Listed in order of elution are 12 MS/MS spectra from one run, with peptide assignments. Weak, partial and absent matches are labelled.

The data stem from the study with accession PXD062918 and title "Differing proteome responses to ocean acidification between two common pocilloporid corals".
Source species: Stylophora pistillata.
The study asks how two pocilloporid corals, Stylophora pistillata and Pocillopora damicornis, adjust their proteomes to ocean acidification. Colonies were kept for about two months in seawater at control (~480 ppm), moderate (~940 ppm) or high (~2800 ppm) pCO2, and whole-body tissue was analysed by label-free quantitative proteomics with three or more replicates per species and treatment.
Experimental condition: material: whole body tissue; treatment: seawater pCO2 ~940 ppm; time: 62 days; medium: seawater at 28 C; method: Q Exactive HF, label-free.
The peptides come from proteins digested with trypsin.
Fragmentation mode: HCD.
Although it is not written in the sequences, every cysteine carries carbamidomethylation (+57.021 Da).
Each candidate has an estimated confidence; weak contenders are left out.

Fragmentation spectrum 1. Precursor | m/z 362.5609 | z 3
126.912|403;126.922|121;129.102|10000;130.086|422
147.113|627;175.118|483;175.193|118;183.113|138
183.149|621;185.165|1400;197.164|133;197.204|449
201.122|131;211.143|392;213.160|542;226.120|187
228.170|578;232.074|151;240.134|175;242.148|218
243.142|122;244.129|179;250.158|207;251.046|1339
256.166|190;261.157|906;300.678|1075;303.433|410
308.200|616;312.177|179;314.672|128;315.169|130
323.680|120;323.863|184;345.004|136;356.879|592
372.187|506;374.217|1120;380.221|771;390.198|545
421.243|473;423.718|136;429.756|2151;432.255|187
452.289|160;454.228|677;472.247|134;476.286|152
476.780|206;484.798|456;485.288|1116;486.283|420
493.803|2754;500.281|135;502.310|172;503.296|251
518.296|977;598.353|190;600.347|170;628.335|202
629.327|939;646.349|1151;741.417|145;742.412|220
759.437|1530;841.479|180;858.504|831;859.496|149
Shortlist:
  VKVLQKENK (very strong)
Molecular formula: C48H88N14O14; Mass error: +0.4 ppm; Matched intensity: 71%
Ion assignments: 129.102 (y1-H2O), 493.803 (y8++), 429.756 (y7++), 759.437 (y6), 185.165 (internal VL-CO), 646.349 (y5), 485.288 (y8-NH3++), 518.296 (y4), 629.327 (y5-NH3), 261.157 (y2), 858.504 (y7), 380.221 (y6++), 147.113 (y1), 228.170 (b2), 390.198 (y3), 213.160 (internal VL), 372.187 (y3-H2O), 421.243 (y7-NH3++), 484.798 (y8-H2O++), 130.086 (y1-NH3), 211.143 (b2-NH3), 742.412 (y6-NH3), 242.148 (internal LQ), 628.335 (y5-H2O), 841.479 (y7-NH3), 244.129 (y2-NH3), 500.281 (y4-H2O), 315.169 (y5-NH3++), 314.672 (y5-H2O++), 323.680 (y5++)

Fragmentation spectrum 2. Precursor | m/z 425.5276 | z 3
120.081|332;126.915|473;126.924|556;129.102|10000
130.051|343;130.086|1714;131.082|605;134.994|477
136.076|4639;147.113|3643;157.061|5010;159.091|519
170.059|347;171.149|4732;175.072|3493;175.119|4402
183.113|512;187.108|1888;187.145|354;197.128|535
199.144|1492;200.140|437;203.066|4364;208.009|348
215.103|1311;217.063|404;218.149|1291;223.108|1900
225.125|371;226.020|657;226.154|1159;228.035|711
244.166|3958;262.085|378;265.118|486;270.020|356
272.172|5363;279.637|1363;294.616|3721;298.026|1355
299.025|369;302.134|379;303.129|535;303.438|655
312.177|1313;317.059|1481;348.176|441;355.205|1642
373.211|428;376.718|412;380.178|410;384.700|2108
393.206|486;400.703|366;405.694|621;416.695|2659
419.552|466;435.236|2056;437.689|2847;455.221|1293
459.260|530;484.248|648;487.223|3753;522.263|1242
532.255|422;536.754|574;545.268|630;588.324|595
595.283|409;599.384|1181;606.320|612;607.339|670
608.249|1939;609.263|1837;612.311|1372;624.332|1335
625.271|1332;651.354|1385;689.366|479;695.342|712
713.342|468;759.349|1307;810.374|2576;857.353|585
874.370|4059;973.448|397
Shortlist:
  SDVVDM[Oxidation]QEHAK (very strong)
Molecular formula: C51H83N15O21S; Mass error: +0.1 ppm; Matched intensity: 38%
Ion assignments: 129.102 (y1-H2O), 203.066 (b2), 874.370 (y7), 487.223 (y8++), 147.113 (y1), 175.072 (a2), 437.689 (y7++), 810.374 (y7-CH4SO), 130.086 (y1-NH3), 355.205 (y3), 612.311 (y5), 759.349 (y6), 455.221 (y8-CH4SO++), 218.149 (y2), 695.342 (y6-CH4SO), 484.248 (y4), 857.353 (y7-NH3), 536.754 (y9++), 348.176 (y6-CH4SO++), 200.140 (y2-H2O), 380.178 (y6++), 595.283 (y5-NH3), 973.448 (y8), 302.134 (b3)

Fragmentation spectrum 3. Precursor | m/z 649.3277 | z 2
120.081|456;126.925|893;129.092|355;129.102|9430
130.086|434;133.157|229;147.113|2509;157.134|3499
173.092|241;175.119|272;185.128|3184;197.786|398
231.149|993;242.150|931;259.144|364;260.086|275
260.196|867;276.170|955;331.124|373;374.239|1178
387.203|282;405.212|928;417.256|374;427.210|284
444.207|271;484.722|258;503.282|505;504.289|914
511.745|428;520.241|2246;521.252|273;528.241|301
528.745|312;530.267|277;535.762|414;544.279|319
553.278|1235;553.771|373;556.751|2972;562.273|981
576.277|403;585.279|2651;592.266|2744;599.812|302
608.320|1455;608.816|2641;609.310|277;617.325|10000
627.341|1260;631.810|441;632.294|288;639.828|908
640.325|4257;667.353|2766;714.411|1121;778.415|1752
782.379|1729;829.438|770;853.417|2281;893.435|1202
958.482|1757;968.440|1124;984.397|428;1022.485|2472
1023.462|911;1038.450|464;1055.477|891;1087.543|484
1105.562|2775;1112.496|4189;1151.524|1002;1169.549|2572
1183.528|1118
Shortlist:
  KFEDM[Oxidation]KENLK (very strong)
Molecular formula: C56H92N14O19S; Mass error: +1.9 ppm; Matched intensity: 52%
Ion assignments: 617.325 (parent-CH4SO++), 129.102 (y1-H2O), 640.325 (parent-H2O++), 585.279 (y9++), 1169.549 (y9), 147.113 (y1), 1022.485 (y8), 520.241 (b4), 958.482 (y8-CH4SO), 778.415 (y6), 553.278 (y9-CH4SO++), 893.435 (y7), 374.239 (y3), 714.411 (y6-CH4SO), 1151.524 (b9), 276.170 (b2), 405.212 (b3), 260.196 (y2), 829.438 (y7-CH4SO), 503.282 (y4), 1087.543 (b9-CH4SO), 1038.450 (b8), 120.081 (Imm-F), 130.086 (y1-NH3), 511.745 (y8++), 576.277 (b9++), 259.144 (b2-NH3), 387.203 (b3-H2O)
Further peaks fit a co-eluting peptide: LAGSDADYSNRK [z=2] - 185.128 (b2), 242.150 (b3), 417.256 (y3), 444.207 (b5), 504.289 (y4), 667.353 (y5), 782.379 (y6), 853.417 (y7), 968.440 (y8), 1055.477 (y9), 1112.496 (y10), 1183.528 (y11)

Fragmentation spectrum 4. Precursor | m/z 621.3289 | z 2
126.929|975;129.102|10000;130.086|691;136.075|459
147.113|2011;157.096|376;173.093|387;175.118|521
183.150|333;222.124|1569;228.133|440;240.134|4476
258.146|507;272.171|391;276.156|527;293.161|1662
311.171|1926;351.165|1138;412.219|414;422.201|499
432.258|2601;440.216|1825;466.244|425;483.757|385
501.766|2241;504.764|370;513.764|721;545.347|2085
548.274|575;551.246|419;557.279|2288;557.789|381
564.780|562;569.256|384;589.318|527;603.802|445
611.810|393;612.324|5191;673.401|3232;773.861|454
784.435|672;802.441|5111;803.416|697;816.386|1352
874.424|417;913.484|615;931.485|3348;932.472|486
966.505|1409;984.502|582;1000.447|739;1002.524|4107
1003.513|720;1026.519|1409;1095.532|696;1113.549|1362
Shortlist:
  [Gln->pyro-Glu]-QKAEEQLREK (very strong)
Molecular formula: C52H88N16O19; Mass error: +1.7 ppm; Matched intensity: 77%
Ion assignments: 129.102 (y1-H2O), 612.324 (parent-H2O++), 802.441 (y6), 240.134 (b2), 1002.524 (y8), 931.485 (y7), 673.401 (y5), 432.258 (y3), 501.766 (y8++), 545.347 (y4), 147.113 (y1), 311.171 (b3), 440.216 (b4), 293.161 (b3-H2O), 222.124 (b2-H2O), 966.505 (b8), 1095.532 (b9), 130.086 (y1-NH3), 784.435 (y6-H2O), 913.484 (y7-H2O), 984.502 (y8-H2O), 548.274 (b9++), 276.156 (y2), 258.146 (y2-H2O), 422.201 (b4-H2O), 466.244 (y7++), 551.246 (b5-H2O), 412.219 (a4), 483.757 (b8++), 569.256 (b5)

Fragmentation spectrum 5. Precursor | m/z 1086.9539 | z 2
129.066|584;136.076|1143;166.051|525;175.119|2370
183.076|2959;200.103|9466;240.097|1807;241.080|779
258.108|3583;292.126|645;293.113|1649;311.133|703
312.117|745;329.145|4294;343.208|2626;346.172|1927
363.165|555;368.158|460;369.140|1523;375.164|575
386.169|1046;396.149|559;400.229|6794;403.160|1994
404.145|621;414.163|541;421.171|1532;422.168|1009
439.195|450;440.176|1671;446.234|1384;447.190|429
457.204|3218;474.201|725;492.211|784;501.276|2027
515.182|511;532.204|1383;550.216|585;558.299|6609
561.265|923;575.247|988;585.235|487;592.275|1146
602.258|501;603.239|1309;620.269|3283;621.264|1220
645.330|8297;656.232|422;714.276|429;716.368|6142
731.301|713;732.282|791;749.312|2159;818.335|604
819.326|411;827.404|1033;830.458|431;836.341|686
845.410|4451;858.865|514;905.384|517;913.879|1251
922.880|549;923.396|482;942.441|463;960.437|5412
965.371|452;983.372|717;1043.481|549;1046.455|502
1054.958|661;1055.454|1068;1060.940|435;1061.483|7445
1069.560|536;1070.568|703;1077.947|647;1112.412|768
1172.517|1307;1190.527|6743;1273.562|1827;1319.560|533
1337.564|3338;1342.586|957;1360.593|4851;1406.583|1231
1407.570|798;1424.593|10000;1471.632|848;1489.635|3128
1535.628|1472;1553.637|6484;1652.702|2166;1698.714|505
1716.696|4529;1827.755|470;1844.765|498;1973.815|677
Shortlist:
  AQEQYESM[Oxidation]ETDEASGTGPAR (very strong)
Molecular formula: C86H133N25O39S; Mass error: +0.9 ppm; Matched intensity: 85%
Ion assignments: 1424.593 (y14), 200.103 (b2), 645.330 (y7), 1061.483 (y11), 400.229 (y4), 1190.527 (y12), 558.299 (y6), 1553.637 (y15), 716.368 (y8), 960.437 (y10), 1360.593 (y14-CH4SO), 1716.696 (y16), 845.410 (y9), 329.145 (b3), 258.108 (internal QE), 1337.564 (y13), 620.269 (b5), 457.204 (b4), 1489.635 (y15-CH4SO), 183.076 (b2-NH3), 343.208 (y3), 175.119 (y1), 1652.702 (y16-CH4SO), 749.312 (b6), 501.276 (y5), 403.160 (internal EQY-H2O), 1273.562 (y13-CH4SO), 240.097 (internal QE-H2O), 440.176 (b4-NH3), 293.113 (internal YE), 421.171 (internal EQY), 1535.628 (y15-H2O), 603.239 (b5-NH3), 1172.517 (y12-H2O), 913.879 (y17-H2O++), 1406.583 (y14-H2O), 592.275 (a5), 136.076 (Imm-Y), 1055.454 (parent-CH4SO++ M+1), 386.169 (internal QEQ), 827.404 (y9-H2O), 1407.570 (y14-NH3), 732.282 (b6-NH3), 1112.412 (b9), 312.117 (b3-NH3), 983.372 (b8), 731.301 (b6-H2O), 311.133 (b3-H2O), 836.341 (b7), 1973.815 (y18), 1054.958 (parent-CH4SO++), 1077.947 (parent-H2O++), 818.335 (b7-H2O), 550.216 (internal EQYE), 922.880 (y17++), 1043.481 (y11-H2O), 1319.560 (y13-H2O), 602.258 (b5-H2O), 1844.765 (y17), 368.158 (internal QEQ-H2O), 965.371 (b8-H2O), 439.195 (b4-H2O)

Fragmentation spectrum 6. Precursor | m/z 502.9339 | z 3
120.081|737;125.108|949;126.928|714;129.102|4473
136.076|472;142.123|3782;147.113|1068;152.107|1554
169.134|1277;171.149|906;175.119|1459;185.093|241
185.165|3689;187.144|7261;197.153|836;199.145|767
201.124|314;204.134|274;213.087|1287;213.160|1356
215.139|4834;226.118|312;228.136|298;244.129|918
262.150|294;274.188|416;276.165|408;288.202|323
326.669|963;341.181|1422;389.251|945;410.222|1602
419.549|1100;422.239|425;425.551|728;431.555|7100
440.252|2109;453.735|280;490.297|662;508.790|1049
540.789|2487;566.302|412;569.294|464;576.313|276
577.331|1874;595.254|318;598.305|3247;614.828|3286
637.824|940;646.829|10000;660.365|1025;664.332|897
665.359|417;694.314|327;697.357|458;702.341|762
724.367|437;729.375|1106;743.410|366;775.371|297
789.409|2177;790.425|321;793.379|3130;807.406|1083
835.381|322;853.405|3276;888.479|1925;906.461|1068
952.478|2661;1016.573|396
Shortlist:
  LTPDKVEM[Oxidation]STLTR (very strong)
Molecular formula: C63H111N17O23S; Mass error: +2.6 ppm; Matched intensity: 60%
Ion assignments: 646.829 (y11++), 187.144 (a2), 431.555 (y11+++), 215.139 (b2), 614.828 (y11-CH4SO++), 853.405 (y7), 598.305 (y10++), 952.478 (y8), 540.789 (y9++), 789.409 (y7-CH4SO), 440.252 (internal PDKV), 888.479 (y8-CH4SO), 577.331 (y5), 175.119 (y1), 341.181 (internal PDK), 508.790 (y9-CH4SO++), 660.365 (y6-CH4SO), 389.251 (y3), 637.824 (y11-H2O++), 490.297 (y4), 569.294 (internal PDKVE), 697.357 (y12++), 724.367 (y6), 665.359 (y12-CH4SO++), 566.302 (y10-CH4SO++), 276.165 (y2), 1016.573 (y9-CH4SO)

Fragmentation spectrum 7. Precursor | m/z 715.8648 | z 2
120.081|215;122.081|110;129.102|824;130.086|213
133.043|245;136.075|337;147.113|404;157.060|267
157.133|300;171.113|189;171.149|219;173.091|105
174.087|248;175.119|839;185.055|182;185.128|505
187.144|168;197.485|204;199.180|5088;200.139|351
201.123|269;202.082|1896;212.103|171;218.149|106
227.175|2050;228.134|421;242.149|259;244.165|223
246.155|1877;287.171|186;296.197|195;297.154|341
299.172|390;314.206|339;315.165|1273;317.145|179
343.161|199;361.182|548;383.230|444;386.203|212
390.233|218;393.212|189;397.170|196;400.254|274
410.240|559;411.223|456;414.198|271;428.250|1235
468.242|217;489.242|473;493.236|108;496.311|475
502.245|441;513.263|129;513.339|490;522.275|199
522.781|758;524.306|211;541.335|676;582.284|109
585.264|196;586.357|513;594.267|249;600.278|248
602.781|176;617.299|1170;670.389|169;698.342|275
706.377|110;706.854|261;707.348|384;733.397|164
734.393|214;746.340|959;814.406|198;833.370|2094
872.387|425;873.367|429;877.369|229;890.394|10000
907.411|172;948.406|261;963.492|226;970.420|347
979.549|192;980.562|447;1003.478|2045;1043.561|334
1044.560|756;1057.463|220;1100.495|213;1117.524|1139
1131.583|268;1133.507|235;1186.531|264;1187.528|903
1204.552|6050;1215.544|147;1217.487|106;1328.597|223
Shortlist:
  LISNLGSEQQDAR (very strong)
Molecular formula: C58H99N19O23; Mass error: -0.7 ppm; Matched intensity: 75%
Ion assignments: 890.394 (y8), 1204.552 (y11), 199.180 (a2), 833.370 (y7), 227.175 (b2), 1003.478 (y9), 202.082 (internal SN), 246.155 (y2), 315.165 (internal ISN), 428.250 (b4), 617.299 (y5), 1117.524 (y10), 746.340 (y6), 1187.528 (y11-NH3), 175.119 (y1), 541.335 (b5), 410.240 (b4-H2O), 361.182 (y3), 513.339 (a5), 489.242 (y4), 411.223 (b4-NH3), 502.245 (y9++), 873.367 (y8-NH3), 872.387 (y8-H2O), 228.134 (internal NL), 707.348 (parent-NH3++), 200.139 (internal NL-CO), 297.154 (internal ISN-H2O), 314.206 (b3), 400.254 (a4), 201.123 (internal IS), 706.854 (parent-H2O++), 594.267 (y11-NH3++), 600.278 (y5-NH3), 174.087 (internal SN-CO), 1100.495 (y10-NH3), 524.306 (b5-NH3), 296.197 (b3-H2O), 171.113 (internal LG), 602.781 (y11++), 493.236 (y9-H2O++)

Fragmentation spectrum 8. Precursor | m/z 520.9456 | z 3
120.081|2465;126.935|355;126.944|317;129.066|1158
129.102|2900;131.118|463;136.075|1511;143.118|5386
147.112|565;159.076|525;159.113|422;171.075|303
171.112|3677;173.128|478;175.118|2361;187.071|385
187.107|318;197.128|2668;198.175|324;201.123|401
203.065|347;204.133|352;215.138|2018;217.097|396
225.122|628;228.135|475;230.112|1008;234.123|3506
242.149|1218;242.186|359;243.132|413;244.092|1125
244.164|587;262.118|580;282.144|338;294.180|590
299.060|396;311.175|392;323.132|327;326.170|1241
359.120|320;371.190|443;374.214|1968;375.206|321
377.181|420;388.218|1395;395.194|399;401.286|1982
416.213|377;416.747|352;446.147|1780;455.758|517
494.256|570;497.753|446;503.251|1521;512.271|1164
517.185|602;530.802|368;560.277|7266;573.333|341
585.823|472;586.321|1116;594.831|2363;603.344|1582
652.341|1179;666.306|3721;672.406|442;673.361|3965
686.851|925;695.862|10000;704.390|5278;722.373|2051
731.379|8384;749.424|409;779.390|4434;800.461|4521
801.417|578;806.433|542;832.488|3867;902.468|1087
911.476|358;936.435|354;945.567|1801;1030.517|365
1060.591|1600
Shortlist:
  VASDQDLKTSDLLR (very strong)
Molecular formula: C65H113N19O25; Mass error: -0.3 ppm; Matched intensity: 47%
Ion assignments: 695.862 (y12++), 731.379 (y13++), 143.118 (a2), 704.390 (y6), 832.488 (y7), 171.112 (b2), 594.831 (y10++), 175.118 (y1), 722.373 (y13-H2O++), 401.286 (y3), 945.567 (y8), 446.147 (internal SDQD), 1060.591 (y9), 603.344 (y5), 652.341 (y11++), 244.092 (internal DQ), 586.321 (y5-NH3), 686.851 (y12-H2O++), 159.076 (internal AS), 585.823 (y10-H2O++), 530.802 (y9++), 242.186 (internal LK), 416.747 (y7++), 203.065 (internal SD), 359.120 (internal DQD)

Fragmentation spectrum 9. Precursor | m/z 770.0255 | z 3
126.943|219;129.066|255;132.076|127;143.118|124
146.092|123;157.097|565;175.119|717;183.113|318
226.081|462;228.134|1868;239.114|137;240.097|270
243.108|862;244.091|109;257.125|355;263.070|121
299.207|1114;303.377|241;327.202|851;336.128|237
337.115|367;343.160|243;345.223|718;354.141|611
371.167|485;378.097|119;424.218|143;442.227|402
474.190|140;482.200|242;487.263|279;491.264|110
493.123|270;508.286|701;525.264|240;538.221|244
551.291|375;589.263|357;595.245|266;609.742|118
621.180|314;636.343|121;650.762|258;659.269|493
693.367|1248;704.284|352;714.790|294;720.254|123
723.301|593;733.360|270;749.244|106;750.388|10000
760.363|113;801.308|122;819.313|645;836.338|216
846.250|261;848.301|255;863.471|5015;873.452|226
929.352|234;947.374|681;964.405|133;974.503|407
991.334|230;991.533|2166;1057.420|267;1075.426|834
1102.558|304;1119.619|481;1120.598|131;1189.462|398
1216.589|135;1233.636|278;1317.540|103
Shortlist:
  VGAVDM[Oxidation]DDQQNQQIGGQYGIR (moderate)
  VGAVDM[Oxidation]DDQQNQQLGGQYGIR (very weak)
Mass alone cannot separate the I and L versions.
Ion assignments under the best match: 750.388 (y7), 863.471 (y8), 991.533 (y9), 228.134 (b3), 693.367 (y6), 299.207 (a4), 243.108 (internal QN), 327.202 (b4), 1075.426 (b10), 345.223 (y3), 175.119 (y1), 508.286 (y4), 947.374 (b9), 819.313 (b8), 157.097 (b2), 371.167 (internal QQN), 974.503 (y9-NH3), 442.227 (b5), 1189.462 (b11), 589.263 (b6), 257.125 (internal QQ), 704.284 (b7), 1102.558 (y10-NH3), 1233.636 (y11), 733.360 (y7-NH3), 493.123 (internal DM[Oxidation]DD), 1057.420 (b10-H2O), 129.066 (internal GA), 343.160 (internal GAVD), 525.264 (b6-CH4SO), 424.218 (b5-H2O), 1216.589 (y11-NH3), 801.308 (b8-H2O), 636.343 (y5), 263.070 (internal DM[Oxidation]), 378.097 (internal DM[Oxidation]D), 491.264 (y4-NH3), 244.091 (internal DQ), 1317.540 (b12)

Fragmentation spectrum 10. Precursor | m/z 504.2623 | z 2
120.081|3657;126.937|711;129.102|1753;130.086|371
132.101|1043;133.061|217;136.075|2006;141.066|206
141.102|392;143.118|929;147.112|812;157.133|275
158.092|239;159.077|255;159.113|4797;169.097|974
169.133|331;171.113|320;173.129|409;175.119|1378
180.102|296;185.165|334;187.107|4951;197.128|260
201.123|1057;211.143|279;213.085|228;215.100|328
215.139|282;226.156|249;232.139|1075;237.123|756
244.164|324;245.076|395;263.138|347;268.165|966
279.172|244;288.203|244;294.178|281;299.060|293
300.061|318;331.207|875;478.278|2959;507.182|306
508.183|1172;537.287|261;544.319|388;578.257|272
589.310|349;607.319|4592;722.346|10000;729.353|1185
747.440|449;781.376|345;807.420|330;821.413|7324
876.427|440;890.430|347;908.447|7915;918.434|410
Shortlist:
  VSVDEFVGR (very strong)
Molecular formula: C44H70N12O15; Mass error: +1.7 ppm; Matched intensity: 71%
Ion assignments: 722.346 (y6), 908.447 (y8), 821.413 (y7), 187.107 (b2), 159.113 (a2), 607.319 (y5), 120.081 (Imm-F), 478.278 (y4), 175.119 (y1), 232.139 (y2), 169.097 (b2-H2O), 268.165 (b3-H2O), 331.207 (y3), 245.076 (internal DE), 589.310 (y5-H2O), 890.430 (y8-H2O), 215.100 (internal VD), 158.092 (y1-NH3)

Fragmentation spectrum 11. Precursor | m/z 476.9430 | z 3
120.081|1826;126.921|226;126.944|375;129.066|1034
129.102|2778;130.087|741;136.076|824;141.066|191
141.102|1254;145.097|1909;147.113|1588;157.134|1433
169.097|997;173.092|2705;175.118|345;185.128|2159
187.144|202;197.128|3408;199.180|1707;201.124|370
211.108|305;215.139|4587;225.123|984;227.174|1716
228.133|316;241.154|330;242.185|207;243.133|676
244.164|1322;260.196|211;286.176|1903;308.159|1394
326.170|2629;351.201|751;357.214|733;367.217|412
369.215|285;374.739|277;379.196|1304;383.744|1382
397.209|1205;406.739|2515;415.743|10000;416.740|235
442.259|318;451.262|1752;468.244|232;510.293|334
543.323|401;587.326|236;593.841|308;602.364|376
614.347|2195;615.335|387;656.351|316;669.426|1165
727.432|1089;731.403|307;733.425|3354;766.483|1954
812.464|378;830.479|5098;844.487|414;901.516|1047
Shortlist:
  EITALAPPTM[Oxidation]KIK (very strong)
Molecular formula: C64H113N15O19S; Mass error: +1.0 ppm; Matched intensity: 71%
Ion assignments: 415.743 (y7++), 830.479 (y7), 215.139 (a2), 733.425 (y6), 129.102 (y1-H2O), 173.092 (internal TA), 326.170 (b3-H2O), 406.739 (y7-H2O++), 185.128 (internal AL), 766.483 (y7-CH4SO), 145.097 (internal TA-CO), 286.176 (internal ITA), 451.262 (y8++), 147.113 (y1), 157.134 (internal AL-CO), 383.744 (y7-CH4SO++), 141.102 (internal AP-CO), 397.209 (b4-H2O), 669.426 (y6-CH4SO), 901.516 (y8), 169.097 (internal AP), 225.123 (b2-H2O), 130.087 (y1-NH3), 357.214 (internal TALA), 243.133 (b2), 367.217 (y6++), 543.323 (y10++), 812.464 (y7-H2O), 510.293 (b5-H2O), 442.259 (y8-H2O++), 593.841 (y11++), 260.196 (y2), 242.185 (y2-H2O)

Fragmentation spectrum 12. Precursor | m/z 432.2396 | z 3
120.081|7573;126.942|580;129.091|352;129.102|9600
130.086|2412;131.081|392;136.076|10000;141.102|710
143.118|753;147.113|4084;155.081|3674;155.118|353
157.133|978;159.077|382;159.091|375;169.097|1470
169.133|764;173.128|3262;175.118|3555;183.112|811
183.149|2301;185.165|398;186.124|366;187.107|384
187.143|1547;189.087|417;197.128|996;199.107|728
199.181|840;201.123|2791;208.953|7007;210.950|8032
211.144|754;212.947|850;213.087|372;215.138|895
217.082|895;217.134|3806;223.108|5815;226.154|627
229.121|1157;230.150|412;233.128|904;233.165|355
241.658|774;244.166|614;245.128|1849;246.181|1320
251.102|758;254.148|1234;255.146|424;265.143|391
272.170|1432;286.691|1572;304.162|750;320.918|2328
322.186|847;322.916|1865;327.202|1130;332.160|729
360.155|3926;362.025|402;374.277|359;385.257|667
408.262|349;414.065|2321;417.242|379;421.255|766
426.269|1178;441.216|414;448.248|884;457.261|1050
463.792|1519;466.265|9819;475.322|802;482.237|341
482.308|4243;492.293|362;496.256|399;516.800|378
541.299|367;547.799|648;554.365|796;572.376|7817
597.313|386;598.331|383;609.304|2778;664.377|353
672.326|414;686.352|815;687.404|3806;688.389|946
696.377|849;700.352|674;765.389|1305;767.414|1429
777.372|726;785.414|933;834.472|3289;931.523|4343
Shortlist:
  ISYPFDPTKVK (very strong)
Molecular formula: C62H95N13O17; Mass error: +0.1 ppm; Matched intensity: 47%
Ion assignments: 136.076 (Imm-Y), 466.265 (y8++), 129.102 (y1-H2O), 572.376 (y5), 120.081 (Imm-F), 931.523 (y8), 147.113 (y1), 360.155 (internal PFD), 687.404 (y6), 834.472 (y7), 173.128 (a2), 201.123 (b2), 130.086 (y1-NH3), 286.691 (y5++), 246.181 (y2), 426.269 (internal PTKV), 327.202 (internal PTK), 457.261 (y8-H2O++), 686.352 (internal PFDPTK), 183.112 (b2-H2O), 475.322 (y4), 554.365 (y5-H2O), 547.799 (y9++), 374.277 (y3)